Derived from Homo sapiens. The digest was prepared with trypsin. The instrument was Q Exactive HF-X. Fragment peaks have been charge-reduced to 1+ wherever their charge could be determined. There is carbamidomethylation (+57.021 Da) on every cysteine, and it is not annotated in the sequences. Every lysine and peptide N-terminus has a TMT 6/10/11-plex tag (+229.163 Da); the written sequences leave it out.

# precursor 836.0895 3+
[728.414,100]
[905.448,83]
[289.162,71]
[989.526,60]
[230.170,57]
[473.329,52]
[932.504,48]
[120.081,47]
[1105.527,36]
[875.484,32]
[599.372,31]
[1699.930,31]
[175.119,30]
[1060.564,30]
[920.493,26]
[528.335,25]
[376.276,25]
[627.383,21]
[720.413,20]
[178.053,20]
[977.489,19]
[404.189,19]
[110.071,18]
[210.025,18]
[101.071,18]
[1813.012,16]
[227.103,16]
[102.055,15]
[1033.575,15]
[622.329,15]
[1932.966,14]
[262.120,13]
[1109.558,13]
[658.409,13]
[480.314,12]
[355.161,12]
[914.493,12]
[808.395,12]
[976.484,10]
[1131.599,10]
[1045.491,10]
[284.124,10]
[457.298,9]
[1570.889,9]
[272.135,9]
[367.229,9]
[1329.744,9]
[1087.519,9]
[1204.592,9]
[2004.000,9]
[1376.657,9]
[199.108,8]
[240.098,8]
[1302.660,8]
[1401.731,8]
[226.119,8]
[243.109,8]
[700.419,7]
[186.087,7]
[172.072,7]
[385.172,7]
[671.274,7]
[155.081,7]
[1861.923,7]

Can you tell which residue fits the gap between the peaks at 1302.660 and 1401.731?
Taking the difference yields 99.071, in agreement with valine (V), residue mass 99.068.

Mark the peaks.
m/z 175.119: y1
m/z 622.329: y5
m/z 808.395: y7
m/z 905.448: y8
m/z 976.484: y9
m/z 1105.527: y10
m/z 1204.592: y11
m/z 457.298: b3
m/z 528.335: b4
m/z 599.372: b5
m/z 728.414: b6
m/z 875.484: b7
m/z 932.504: b8
m/z 989.526: b9
m/z 1060.564: b10
m/z 1131.599: b11
m/z 1302.660: b13
m/z 1401.731: b14
m/z 1087.519: y10-H2O
m/z 1045.491: y22-NH3++
m/z 914.493: b8-H2O
m/z 700.419: a6
m/z 155.081: internal-PG
m/z 172.072: internal-GN
m/z 186.087: internal-GGA
m/z 226.119: internal-APG
m/z 243.109: internal-AGN
m/z 262.120: internal-FGG
m/z 284.124: internal-PGE
m/z 355.161: internal-EAPG
m/z 385.172: internal-PGET
m/z 101.071: Q immonium
m/z 102.055: E immonium
m/z 120.081: F immonium
m/z 230.170: whole tag

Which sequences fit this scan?
GLGAAEFGGAAGNVEAPGETFAQR 99%

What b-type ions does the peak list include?
b3, b4, b5, b6, b7, b8, b9, b10, b11, b13 and b14.

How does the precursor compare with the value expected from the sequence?
The m/z calculates to 836.0890, so the error is +0.6 ppm.

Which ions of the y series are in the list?
y1, y5, y7, y8, y9, y10 and y11.